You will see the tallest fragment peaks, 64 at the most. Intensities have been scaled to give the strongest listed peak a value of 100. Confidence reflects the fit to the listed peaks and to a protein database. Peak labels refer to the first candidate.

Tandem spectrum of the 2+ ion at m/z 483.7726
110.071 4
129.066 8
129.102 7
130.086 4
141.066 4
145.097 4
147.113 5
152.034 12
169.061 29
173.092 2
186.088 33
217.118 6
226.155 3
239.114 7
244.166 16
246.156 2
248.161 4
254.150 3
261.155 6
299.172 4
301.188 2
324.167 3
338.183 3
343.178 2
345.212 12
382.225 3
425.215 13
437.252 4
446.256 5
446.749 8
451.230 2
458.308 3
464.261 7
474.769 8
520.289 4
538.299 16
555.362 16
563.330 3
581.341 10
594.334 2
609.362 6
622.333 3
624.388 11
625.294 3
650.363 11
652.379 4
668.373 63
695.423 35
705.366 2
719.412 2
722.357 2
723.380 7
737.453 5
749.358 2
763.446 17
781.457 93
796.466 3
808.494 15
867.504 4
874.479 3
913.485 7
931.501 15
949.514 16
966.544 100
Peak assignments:
  147.113 y1 +K
  244.166 y2 +P
  345.212 y3 +T
  581.341 y5 +VH
  668.373 y6 +S
  781.457 y7 +L
  186.088 b2 +GQ
  299.172 b3 +L
  622.333 b6 +SVH
  723.380 b7 +T
  129.102 y1-H2O
  130.086 y1-NH3
  226.155 y2-H2O
  464.261 y4-H2O
  563.330 y5-H2O
  650.363 y6-H2O
  763.446 y7-H2O
  382.225 y7-H2O 2+
  446.256 y8-H2O 2+
  446.749 y8-NH3 2+
  169.061 b2-NH3
  705.366 b7-H2O
  594.334 a6
  474.769 parent-H2O 2+
  966.544 parent
  239.114 internal HT
  324.167 internal SVH
  338.183 internal VHT
  425.215 internal SVHT
  437.252 internal LSVH
  110.071 imm H
Interpretation: GQLSVHTPK, almost certain
PTMs: none; Calculated mass: 965.5294 Da; Precursor mass error: +1.3 ppm; Bond coverage: 6 of 8; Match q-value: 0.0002; Source protein: Forkhead box protein P1 (FOXP1, Q9H334); Stretches of unproven order: G1-Q2, V5-H6
Another precursor seems to contribute: SAAKTFITK, 2+, precursor 483.78. Ions: y2 248.161, y5 609.362, b7 719.412, y6 737.453, y7 808.494

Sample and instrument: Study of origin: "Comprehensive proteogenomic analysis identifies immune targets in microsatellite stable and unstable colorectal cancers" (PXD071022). Organism(s): Homo sapiens. Sample conditions: material: primary tumor tissue (colon); clinical group: gastrointestinal stromal tumor; extract: HLA class I peptides (W6/32 immunoprecipitation). Digestion protocol: none (no protease). Mass spectrometer: Orbitrap Ascend.